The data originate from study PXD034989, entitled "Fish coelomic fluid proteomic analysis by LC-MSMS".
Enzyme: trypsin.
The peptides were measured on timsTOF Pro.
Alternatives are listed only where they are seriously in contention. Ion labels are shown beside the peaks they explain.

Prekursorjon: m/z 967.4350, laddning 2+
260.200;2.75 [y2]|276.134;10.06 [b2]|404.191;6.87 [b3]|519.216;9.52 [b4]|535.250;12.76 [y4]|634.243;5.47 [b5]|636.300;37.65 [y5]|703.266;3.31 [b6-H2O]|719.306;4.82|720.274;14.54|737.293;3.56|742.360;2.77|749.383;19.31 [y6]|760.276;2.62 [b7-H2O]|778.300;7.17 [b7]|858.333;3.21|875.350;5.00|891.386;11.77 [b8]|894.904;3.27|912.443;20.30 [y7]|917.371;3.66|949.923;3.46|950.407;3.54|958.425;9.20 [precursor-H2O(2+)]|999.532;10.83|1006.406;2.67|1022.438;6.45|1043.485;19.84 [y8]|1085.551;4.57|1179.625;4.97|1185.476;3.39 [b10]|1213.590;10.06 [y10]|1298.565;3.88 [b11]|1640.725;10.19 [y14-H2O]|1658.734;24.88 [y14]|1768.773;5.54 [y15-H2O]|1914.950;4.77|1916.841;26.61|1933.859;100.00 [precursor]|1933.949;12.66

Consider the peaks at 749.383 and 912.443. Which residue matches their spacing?
gap=163.060; residue=tyrosine (Y); residue mass=163.063

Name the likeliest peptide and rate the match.
FQQDDSGLMYITC[Carbamidomethyl]DLK
How sure: 99%

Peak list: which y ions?
y2, y4, y5, y6, y7, y8, y10 and y14.

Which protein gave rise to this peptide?
Zona pellucida sperm-binding protein 3 (LOC113063424, A0A6P6LYM0, Carassius auratus), residues 353 to 368.